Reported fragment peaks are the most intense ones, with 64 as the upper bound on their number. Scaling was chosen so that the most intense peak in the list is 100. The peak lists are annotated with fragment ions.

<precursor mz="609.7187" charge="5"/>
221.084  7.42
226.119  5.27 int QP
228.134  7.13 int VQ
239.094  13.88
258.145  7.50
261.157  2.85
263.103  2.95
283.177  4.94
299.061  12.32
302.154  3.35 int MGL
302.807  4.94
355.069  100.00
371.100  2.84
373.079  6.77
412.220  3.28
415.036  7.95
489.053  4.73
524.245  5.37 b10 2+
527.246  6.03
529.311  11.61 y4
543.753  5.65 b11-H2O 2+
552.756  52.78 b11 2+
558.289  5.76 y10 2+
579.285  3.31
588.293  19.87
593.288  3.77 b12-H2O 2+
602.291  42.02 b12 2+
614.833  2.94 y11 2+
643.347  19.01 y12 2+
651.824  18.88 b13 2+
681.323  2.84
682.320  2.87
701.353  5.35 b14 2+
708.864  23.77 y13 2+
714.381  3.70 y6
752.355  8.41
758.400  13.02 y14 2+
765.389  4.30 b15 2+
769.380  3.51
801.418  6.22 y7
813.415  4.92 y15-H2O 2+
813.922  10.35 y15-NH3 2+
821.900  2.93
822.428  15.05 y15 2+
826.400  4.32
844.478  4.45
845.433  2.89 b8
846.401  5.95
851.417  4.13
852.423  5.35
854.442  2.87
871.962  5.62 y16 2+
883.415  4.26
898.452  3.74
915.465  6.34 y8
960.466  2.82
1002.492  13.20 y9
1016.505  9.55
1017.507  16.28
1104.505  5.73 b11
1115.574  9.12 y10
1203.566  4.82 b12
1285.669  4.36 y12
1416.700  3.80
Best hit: HVDAHATLSDGVVVQVMGLLSNSGQPERK, probability 99%
Mods: none
Intensity explained: 52%
Cleavages seen: 16 of 28
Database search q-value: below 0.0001
Source protein: Ras GTPase-activating protein-binding protein 2 (G3bp2, P97379)
Protein positions: 79-107
Residues the ladder does not order: H1-L8, S9-D10, G24-Q25, P26-K29

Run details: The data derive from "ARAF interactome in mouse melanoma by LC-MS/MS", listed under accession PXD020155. Sample source (organism): Mus musculus. The digesting enzyme was trypsin. Precursors were fragmented using HCD; instrument: Q Exactive HF-X.